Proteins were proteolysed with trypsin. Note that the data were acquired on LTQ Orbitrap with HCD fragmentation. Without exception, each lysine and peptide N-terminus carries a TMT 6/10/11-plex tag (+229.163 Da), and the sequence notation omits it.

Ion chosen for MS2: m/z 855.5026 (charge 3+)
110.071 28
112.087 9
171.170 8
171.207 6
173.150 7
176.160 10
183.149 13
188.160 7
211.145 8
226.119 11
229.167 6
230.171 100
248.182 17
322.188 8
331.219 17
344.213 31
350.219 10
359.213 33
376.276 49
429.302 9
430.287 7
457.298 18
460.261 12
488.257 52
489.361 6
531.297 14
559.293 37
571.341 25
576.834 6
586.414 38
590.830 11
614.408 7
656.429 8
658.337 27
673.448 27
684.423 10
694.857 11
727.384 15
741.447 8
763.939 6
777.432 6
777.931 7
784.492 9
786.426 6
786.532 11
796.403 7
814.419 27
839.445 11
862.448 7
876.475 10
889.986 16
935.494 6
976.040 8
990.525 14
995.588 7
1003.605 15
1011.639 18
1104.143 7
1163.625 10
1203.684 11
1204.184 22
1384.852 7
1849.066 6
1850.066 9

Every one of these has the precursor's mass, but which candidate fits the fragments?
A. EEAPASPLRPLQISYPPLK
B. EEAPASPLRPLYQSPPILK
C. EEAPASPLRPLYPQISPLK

Option: C; peptide: EEAPASPLRPLYPQISPLK.

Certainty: 99%
Assignments: 112.087 is Imm-R-17, 183.149 is int(PL-28), 211.145 is int(PL), 226.119 is int(PQ), 230.171 is whole tag, 331.219 is a1, 359.213 is b1, 376.276 is y1, 460.261 is a2, 488.257 is b2, 489.361 is y2, 531.297 is a3, 559.293 is b3, 586.414 is y3, 590.830 is b9^2, 673.448 is y4, 727.384 is b5, 777.432 is b12^2, 777.931 is b12^2 13C, 786.426 is a6, 786.532 is y5, 796.403 is b6-18, 814.419 is b6, 889.986 is b14^2, 1003.605 is y16^2, 1011.639 is y7, 1163.625 is b9-17, 1384.852 is y10